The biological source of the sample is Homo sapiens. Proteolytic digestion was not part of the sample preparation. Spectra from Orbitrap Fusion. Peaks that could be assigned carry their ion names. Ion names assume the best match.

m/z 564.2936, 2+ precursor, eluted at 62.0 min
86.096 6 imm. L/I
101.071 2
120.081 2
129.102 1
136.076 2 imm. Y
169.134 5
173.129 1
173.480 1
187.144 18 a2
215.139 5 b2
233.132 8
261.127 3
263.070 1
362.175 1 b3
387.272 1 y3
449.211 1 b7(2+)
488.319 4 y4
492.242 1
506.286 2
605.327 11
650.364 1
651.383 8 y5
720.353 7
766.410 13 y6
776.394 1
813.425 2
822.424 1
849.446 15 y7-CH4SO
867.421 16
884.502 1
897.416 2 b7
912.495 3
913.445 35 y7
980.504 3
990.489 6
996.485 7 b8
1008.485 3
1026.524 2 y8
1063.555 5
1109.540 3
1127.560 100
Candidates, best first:
1. TIM(ox)DYTRVI, probability 0.90
2. TIM(ox)DYTRVL, probability 0.10
Mods: oxidation on M3
Mass error: +3.0 ppm
Precursor neutral mass: 1126.573 Da
Order not fixed by the main ion series: none
Probable second peptide in the scan: M(ox)LFDIREST/2 at m/z 564.28, with b2 (261.127) | y4 (492.242) | y5 (605.327) | y6 (720.353) | y7 (867.421) | y8 (980.504) | b8 (1008.485)